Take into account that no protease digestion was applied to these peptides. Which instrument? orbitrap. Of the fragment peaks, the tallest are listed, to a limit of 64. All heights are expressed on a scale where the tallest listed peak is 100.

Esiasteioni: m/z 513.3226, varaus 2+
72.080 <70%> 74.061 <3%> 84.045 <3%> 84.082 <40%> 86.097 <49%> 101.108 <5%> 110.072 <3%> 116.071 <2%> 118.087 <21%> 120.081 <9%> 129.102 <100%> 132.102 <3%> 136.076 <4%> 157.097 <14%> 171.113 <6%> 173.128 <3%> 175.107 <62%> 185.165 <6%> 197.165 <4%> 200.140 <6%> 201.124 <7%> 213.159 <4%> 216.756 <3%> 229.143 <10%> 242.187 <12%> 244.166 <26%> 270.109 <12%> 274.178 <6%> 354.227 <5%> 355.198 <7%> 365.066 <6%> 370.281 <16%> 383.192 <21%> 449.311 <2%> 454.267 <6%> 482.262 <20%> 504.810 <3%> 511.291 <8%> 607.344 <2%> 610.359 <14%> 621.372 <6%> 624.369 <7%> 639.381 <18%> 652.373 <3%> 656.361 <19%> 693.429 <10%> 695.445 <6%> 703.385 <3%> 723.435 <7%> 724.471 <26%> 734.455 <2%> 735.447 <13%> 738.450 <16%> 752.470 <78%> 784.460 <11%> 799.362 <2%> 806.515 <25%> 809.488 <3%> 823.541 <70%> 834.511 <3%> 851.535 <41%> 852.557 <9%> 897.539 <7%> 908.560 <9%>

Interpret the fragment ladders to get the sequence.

The neutral mass of the precursor (m/z 513.3226, 2+) is 1024.631 Da.

y series, C-terminal residue first, counted from water plus a proton (19.018):
y1 118.087: +99.069 = V
y2 175.107: +57.020 = G
y3 274.178: +99.071 = V
y(n) 656.361: +382.183 = an unassigned stretch
y(n) 784.460: +128.099 = K
y(n) 897.539: +113.079 = L/I
Interval from the last y ion to the full peptide (MH+): 128.10 = K

Starting from a proton (1.007), the b series reads from the N-terminus:
b2 242.187: +241.180 = a gap that fits K + L/I (order open)
b3 370.281: +128.094 = K
b(n) 639.381: +269.100 = an unassigned stretch
b(n) 752.470: +113.089 = L/I
b(n) 851.535: +99.065 = V
b(n) 908.560: +57.025 = G
How far from the last b ion to MH+ minus water? 99.07 = V

That gives KLK<269.100>LVGV; these steps do not settle the rest. L stands for leucine or isoleucine, which have the same mass.

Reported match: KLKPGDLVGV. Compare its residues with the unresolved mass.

PGD accounts for the 269.100 gap (calc. 269.101).
The peptide's calculated mass is 1024.628 Da.

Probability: 0.99
What each peak is: 72.080 imm V, 84.082 imm K-NH3, 86.097 imm L/I, 101.108 a1, 118.087 y1, 157.097 y2-H2O, 175.107 y2, 185.165 int LV-CO, 213.159 int LV, 242.187 b2, 270.109 int PGD, 274.178 y3, 370.281 b3, 383.192 int PGDL, 482.262 int PGDLV, 504.810 precursor-NH3^2, 621.372 b6-H2O, 639.381 b6, 656.361 y7, 724.471 a7, 734.455 b7-H2O, 735.447 b7-NH3, 752.470 b7, 784.460 y8, 823.541 a8, 834.511 b8-NH3, 851.535 b8, 897.539 y9, 908.560 b9